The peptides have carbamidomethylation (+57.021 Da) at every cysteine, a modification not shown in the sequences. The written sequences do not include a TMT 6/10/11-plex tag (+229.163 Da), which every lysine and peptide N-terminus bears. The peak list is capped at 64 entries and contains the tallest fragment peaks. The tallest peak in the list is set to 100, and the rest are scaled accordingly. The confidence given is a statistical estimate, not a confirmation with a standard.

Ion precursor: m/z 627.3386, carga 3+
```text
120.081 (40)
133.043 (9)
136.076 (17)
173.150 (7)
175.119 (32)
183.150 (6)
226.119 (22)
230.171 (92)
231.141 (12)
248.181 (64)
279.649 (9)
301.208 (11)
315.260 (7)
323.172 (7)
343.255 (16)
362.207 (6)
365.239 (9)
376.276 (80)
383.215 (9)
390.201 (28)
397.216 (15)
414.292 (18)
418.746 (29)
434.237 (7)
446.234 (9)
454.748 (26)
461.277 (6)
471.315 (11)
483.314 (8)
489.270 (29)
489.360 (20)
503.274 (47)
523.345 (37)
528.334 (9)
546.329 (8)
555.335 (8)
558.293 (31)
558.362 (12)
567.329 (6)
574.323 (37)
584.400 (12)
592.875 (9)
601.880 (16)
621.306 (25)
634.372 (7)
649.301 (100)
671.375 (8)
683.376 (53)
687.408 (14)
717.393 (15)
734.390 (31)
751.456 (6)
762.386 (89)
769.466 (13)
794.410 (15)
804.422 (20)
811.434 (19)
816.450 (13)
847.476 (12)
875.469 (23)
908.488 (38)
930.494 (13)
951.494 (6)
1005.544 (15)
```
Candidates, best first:
1. CVCLLPPQCFK: 99%
PTMs: only the fixed ones
Molecular formula: C78[13C]8H140N18[15N]2O20S3
Matched intensity: 60%
Neutral mass: 1878.994 Da
Stretches of unproven order: none
Peak assignments:
376.28	y1
523.35	y2
683.38	y3
811.43	y4
908.49	y5
454.75	y5 2+
1005.54	y6
503.27	y6 2+
390.20	b1
489.27	b2
649.30	b3
762.39	b4
875.47	b5
794.41	y4-NH3
446.23	y5-NH3 2+
362.21	a1
461.28	a2
621.31	a3
734.39	a4
847.48	a5
226.12	int. PQ
323.17	int. PPQ
120.08	imm(F)
133.04	imm(C(cam))
230.17	whole tag

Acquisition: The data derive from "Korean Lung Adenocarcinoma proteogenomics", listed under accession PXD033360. Taxon: Homo sapiens. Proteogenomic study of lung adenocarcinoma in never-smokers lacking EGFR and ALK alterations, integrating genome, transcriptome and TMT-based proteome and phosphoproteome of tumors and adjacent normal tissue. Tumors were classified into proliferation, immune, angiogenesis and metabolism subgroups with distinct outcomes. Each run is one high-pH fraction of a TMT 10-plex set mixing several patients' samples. Recorded for this sample: material: lung tissue; clinical group: never-smoker lung adenocarcinoma without EGFR or ALK alteration; extract: tryptic peptides, high-pH reversed-phase fraction, global proteome; fraction: 22. Protease used: trypsin. Peptides were fragmented with HCD and the spectra were recorded on Q Exactive.